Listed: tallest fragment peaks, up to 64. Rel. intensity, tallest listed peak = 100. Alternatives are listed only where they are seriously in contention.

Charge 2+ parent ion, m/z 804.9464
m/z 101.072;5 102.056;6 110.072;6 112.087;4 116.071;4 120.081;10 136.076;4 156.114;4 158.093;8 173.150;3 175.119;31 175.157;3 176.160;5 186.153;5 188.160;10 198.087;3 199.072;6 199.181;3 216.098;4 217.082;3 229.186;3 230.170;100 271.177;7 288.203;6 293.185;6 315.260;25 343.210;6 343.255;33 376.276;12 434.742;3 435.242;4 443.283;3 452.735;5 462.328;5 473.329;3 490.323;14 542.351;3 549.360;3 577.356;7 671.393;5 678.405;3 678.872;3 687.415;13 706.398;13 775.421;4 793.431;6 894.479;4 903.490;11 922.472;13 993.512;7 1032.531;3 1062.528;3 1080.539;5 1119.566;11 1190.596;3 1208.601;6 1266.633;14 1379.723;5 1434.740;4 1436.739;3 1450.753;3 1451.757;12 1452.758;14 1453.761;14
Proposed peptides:
1) (+229.16)-LFSESEASQILR	99%
Calculated mass: 1607.8722 Da
Cleavages seen: 11 of 11
From protein: Ribosomal protein S6 kinase alpha-4 (Rps6ka4, Q9Z2B9)
Protein positions: 500-511
Species: Mus musculus
Precursor neutral mass: 1607.878 Da
Order not shown by the fragments: none
Matched peaks: 230.170 -> whole tag, 343.255 -> b1, 175.119 -> y1, 315.260 -> a1, 1266.633 -> y11, 490.323 -> b2, 922.472 -> b6, 687.415 -> y6, 706.398 -> b4, 903.490 -> y8, 1119.566 -> y10, 120.081 -> immonium F, 158.093 -> y1-17, 993.512 -> b7, 577.356 -> b3, 271.177 -> y2-17, 199.072 -> int(SE-18), 793.431 -> b5, 288.203 -> y2, 1208.601 -> b9, 102.056 -> immonium E, 101.072 -> immonium Q, 1080.539 -> b8, 462.328 -> a2, 216.098 -> int(SQ), 775.421 -> b5-18, 894.479 -> a6, 112.087 -> immonium R-17, 217.082 -> int(SE), 678.405 -> a4, 1032.531 -> y9, 1190.596 -> b9-18, 549.360 -> a3, 1062.528 -> b8-18, 198.087 -> int(SQ-18)

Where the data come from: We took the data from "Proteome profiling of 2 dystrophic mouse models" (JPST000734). Sample organism: Mus musculus. Recorded for this sample: strain: C57BL/6 background; material: tibialis anterior muscle; health: mixed: healthy and Duchenne muscular dystrophy models; multiplexed genotypes: wild type, mdx, mdx52 (3 mice each); fraction: IEF fraction 49. Digestion was done with trypsin. Run on Q Exactive, fragmented with HCD.